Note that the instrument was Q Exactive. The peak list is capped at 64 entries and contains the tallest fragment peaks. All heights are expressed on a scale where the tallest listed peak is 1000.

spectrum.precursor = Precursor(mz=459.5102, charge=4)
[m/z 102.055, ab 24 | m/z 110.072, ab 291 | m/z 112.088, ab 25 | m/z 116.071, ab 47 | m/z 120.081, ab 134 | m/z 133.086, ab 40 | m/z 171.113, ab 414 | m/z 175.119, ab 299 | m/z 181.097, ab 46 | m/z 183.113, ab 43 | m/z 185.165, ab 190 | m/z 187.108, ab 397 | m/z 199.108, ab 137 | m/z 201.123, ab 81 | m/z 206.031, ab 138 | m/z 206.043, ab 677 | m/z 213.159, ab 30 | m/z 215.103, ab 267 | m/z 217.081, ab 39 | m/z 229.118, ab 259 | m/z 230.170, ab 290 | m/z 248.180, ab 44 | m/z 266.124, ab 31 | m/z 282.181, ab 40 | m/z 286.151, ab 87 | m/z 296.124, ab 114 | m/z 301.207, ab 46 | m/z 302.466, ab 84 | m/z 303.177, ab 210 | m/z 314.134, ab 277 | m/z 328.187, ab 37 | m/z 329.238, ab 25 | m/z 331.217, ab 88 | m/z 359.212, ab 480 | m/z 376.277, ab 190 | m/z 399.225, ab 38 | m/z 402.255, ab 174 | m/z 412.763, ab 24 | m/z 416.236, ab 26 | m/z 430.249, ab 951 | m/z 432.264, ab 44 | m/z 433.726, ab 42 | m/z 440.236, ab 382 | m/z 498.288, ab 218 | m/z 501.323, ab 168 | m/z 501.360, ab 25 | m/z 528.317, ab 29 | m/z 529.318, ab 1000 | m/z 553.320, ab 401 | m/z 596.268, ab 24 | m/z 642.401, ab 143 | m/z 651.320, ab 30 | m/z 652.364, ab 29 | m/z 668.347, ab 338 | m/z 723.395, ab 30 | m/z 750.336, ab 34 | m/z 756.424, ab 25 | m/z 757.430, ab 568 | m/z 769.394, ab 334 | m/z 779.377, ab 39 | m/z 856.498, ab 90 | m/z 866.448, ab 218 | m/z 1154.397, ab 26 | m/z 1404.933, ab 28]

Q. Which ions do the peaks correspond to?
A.
- 529.318: b3
- 430.249: b2
- 757.430: b5
- 359.212: b1
- 171.113: internal AV
- 553.320: y4
- 187.108: internal DV-CO
- 440.236: y3
- 668.347: y5
- 769.394: y6
- 175.119: y1
- 110.072: H immonium
- 230.170: tag ion
- 314.134: internal PTD
- 215.103: internal DV
- 229.118: internal LD
- 866.448: y7
- 303.177: y2
- 185.165: internal VL-CO
- 402.255: a2
- 501.323: a3
- 642.401: b4
- 199.108: internal PT
- 296.124: internal PTD-H2O
- 856.498: b6
- 331.217: a1
- 286.151: y2-NH3
- 201.123: internal LD-CO
- 181.097: internal PT-H2O
- 433.726: y7^2
- 217.081: internal TD
- 399.225: internal AVLD
- 328.187: internal VLD
- 266.124: internal HQ
- 213.159: internal VL
- 651.320: y5-NH3
- 112.088: R-NH3 immonium
- 102.055: E immonium

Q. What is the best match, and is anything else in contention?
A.
1. (tmt)-EAVLDVIPTDIHQR - 0.99

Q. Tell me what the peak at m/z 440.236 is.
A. The ion observed at m/z 440.236 is y3. It represents the last 3 residues (HQR), charge 1+.